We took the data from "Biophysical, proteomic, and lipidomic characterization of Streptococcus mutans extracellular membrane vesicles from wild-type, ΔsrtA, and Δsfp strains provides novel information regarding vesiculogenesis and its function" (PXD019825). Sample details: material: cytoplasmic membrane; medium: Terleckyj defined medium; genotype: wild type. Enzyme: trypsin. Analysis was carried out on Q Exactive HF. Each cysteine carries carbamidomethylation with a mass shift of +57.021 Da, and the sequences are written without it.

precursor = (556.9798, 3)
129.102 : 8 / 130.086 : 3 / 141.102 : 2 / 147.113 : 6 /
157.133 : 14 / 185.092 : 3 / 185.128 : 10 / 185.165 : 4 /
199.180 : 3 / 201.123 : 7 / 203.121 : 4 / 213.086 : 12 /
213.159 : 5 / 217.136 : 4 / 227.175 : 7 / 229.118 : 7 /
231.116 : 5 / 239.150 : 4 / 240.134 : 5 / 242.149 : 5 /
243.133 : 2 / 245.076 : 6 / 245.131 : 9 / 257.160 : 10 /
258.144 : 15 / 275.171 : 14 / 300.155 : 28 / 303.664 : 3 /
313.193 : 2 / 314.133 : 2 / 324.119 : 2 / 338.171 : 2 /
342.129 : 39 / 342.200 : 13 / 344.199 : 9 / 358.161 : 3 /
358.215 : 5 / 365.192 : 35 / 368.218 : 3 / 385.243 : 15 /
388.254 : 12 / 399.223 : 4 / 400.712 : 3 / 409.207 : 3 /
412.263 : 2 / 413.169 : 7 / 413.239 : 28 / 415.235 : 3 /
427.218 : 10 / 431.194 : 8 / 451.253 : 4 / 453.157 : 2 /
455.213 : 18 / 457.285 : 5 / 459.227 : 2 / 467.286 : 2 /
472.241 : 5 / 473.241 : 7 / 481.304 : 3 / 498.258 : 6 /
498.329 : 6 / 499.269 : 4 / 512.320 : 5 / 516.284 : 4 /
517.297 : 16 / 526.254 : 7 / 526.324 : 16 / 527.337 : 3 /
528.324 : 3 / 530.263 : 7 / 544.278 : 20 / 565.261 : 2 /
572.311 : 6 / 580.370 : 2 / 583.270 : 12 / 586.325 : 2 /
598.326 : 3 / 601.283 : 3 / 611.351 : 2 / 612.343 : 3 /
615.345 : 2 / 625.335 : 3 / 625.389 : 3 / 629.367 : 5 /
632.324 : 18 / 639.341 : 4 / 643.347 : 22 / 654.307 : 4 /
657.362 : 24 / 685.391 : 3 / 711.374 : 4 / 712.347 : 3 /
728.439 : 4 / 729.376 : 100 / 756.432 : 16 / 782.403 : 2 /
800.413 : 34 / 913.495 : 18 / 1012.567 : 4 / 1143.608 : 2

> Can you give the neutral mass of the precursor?
1667.918 Da [(m/z − 1.00728) × 3].

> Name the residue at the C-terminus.
It is lysine (K).

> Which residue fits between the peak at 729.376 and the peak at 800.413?
The two peaks differ by 71.037; this matches alanine (A), residue mass 71.037.

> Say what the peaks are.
{"y1-18": 129.102, "y1-17": 130.086, "y1": 147.113, "a2": 157.133, "internal-PD-28": 185.092, "b2": 185.128, "internal-VL-28": 185.165, "internal-II-28": 199.180, "internal-DI-28": 201.123, "internal-MV-28": 203.121, "internal-PD": 213.086, "internal-VL": 213.159, "internal-IM-28": 217.136, "internal-II": 227.175, "internal-DI": 229.118, "internal-MV": 231.116, "internal-IQ": 242.149, "internal-EI": 243.133, "internal-DE": 245.076, "internal-IM": 245.131, "y2-18": 257.160, "y2-17": 258.144, "y2": 275.171, "b3": 300.155, "internal-PDE-18": 324.119, "internal-PDE": 342.129, "internal-DII": 342.200, "internal-IMV": 344.199, "internal-DEI": 358.161, "internal-IIM": 358.215, "y6^2": 365.192, "a4": 385.243, "y3": 388.254, "y7^2": 400.712, "internal-APDE": 413.169, "b4": 413.239, "internal-MVLA": 415.235, "internal-PDEI": 455.213, "internal-IIMV": 457.285, "internal-DIIM": 473.241, "a5": 498.329, "y4": 517.297, "b5": 526.324, "y10^2": 572.311, "internal-PDEIQ": 583.270, "a6": 629.367, "y5": 632.324, "b6": 657.362, "y12^2": 685.391, "y6-17": 712.347, "a7": 728.439, "y6": 729.376, "b7": 756.432, "y7-18": 782.403, "y7": 800.413, "y8": 913.495, "y9": 1012.567, "y10": 1143.608}

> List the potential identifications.
LADIIMVLAPDEIQK
Posterior probability: 0.99
Could also be: none found

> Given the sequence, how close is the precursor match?
The calculated m/z equals 556.9795; accordingly, the error equals +0.5 ppm.